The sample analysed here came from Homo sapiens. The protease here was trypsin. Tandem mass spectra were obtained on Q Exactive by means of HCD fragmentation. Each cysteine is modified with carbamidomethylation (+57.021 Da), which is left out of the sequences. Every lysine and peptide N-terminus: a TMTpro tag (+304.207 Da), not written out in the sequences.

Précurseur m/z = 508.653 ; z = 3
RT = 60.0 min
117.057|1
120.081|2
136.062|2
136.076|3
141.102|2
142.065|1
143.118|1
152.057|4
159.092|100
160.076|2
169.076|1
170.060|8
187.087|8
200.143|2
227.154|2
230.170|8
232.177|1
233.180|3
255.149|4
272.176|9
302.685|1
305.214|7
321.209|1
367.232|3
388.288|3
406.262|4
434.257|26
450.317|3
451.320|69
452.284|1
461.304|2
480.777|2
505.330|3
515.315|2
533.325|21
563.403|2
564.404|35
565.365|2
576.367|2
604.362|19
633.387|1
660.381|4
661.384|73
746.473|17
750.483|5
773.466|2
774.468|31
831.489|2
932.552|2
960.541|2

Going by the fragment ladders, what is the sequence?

From precursor m/z 508.653 and charge 3+, the neutral mass comes to 1522.937 Da.

y ions read from the C-terminal end; the starting point is water plus a proton (19.018):
y1 451.320: +432.302 = K(+304.21)
y2 564.404: +113.084 = L/I
y3 750.483: +186.079 = W
From the final y ion to the whole peptide (MH+): 773.46 = an open gap

b series, read from the N-terminus, starting from a proton (1.007):
b1 434.257: +433.250 = E with the terminal +304.21
b2 533.325: +99.068 = V
b3 604.362: +71.037 = A
b4 661.384: +57.022 = G
b5 774.468: +113.084 = L/I
b6 960.541: +186.073 = W
From the last b ion to the whole peptide (MH+ - H2O): 545.39 = a mass that would fit K(+304.21) + L/I

The sequence assigned to this spectrum is EVAGLWIK, and its computed mass is 1522.937 Da. Telling L from I takes more than these masses.

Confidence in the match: confident
Assignments: 451.320 = y1+; 564.404 = y2+; 750.483 = y3+; 434.257 = b1+; 533.325 = b2+; 604.362 = b3+; 661.384 = b4+; 774.468 = b5+; 960.541 = b6+; 367.232 = y3-NH3++; 452.284 = y5-NH3++; 515.315 = b2-H2O+; 406.262 = a1+; 505.330 = a2+; 576.367 = a3+; 633.387 = a4+; 746.473 = a5+; 932.552 = a6+; 159.092 = W immonium; 305.214 = cleaved tag